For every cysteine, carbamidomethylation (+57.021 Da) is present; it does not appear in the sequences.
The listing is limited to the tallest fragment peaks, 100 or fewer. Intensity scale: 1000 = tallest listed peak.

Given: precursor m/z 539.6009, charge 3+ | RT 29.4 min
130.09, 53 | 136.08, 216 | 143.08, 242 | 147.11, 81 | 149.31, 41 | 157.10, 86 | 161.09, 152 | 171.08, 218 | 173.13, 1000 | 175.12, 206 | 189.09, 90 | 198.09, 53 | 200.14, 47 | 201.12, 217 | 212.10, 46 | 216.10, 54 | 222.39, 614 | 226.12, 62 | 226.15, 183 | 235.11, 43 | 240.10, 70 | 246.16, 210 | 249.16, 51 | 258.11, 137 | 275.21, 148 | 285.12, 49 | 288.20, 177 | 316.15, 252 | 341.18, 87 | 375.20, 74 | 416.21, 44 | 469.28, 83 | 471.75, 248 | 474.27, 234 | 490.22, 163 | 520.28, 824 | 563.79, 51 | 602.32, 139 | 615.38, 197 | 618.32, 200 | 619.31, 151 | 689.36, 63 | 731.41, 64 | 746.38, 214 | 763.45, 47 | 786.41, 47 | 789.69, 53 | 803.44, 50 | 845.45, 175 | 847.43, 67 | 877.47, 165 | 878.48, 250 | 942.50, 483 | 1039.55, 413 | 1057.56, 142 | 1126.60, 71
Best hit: STSSQSPPNIKDEAR [almost certain]
Calculated mass: 1615.7802 Da | Precursor error: +0.4 ppm | Intensity explained: 42% | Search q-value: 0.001 | Species: Cajanus cajan | Termini: one end was not made by the enzyme
Ion assignments: y(1) at 175.12, y(2) at 246.16, y(3) at 375.20, y(4) at 490.22, y(5) at 618.32, y(6) at 731.41, y(7) at 845.45, y(8) at 942.50, y(8)^2+ at 471.75, y(9) at 1039.55, y(9)^2+ at 520.28, y(10)^2+ at 563.79, b(2) at 189.09, y(11)-NH3^2+ at 619.31, b(2)-H2O at 171.08, b(3)-H2O at 258.11, a(2) at 161.09, internal SQ-H2O at 198.09, internal PN at 212.10, internal SQ at 216.10

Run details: The material is from Cajanus cajan. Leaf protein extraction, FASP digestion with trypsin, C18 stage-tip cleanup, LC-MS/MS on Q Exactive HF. Protease: trypsin. Mass spectrometer used: Q Exactive HF.